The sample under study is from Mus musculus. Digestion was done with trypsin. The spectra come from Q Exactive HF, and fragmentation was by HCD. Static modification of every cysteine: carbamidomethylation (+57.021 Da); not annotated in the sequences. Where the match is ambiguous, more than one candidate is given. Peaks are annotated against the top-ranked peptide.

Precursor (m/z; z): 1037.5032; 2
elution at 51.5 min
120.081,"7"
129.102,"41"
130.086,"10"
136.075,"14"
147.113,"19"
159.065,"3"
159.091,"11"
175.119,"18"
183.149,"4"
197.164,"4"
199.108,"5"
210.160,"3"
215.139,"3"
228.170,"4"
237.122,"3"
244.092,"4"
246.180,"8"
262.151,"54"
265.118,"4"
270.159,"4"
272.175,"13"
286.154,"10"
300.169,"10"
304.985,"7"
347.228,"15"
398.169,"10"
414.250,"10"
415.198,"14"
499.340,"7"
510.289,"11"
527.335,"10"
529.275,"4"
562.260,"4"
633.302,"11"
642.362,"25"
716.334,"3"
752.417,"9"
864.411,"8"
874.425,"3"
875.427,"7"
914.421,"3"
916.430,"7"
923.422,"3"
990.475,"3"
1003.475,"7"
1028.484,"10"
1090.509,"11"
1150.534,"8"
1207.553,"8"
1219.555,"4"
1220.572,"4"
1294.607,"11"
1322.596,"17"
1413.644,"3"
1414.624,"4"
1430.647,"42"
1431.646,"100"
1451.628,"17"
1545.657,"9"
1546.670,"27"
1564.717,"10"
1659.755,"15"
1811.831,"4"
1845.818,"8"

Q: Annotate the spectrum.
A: 147.113 = y_1; 246.180 = y_2; 347.228 = y_3; 510.289 = y_4; 752.417 = y_6; 916.430 = b_8; 1003.475 = b_9; 1150.534 = b_10; 1207.553 = b_11; 1322.596 = b_12; 1451.628 = b_13; 1564.717 = b_14; 129.102 = y_1-H2O; 130.086 = y_1-NH3; 228.170 = y_2-H2O; 1028.484 = precursor-H2O^2; 120.081 = imm. F; 136.075 = imm. Y

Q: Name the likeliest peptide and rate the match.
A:
1. RLEASETESFGN(deam)EIYTVK [99%]

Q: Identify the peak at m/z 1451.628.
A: m/z 1451.628 is identified as b_13, representing the first 13 residues (RLEASETESFGNE), charge 1+.

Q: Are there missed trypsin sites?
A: 1, on the C-terminal side of R1.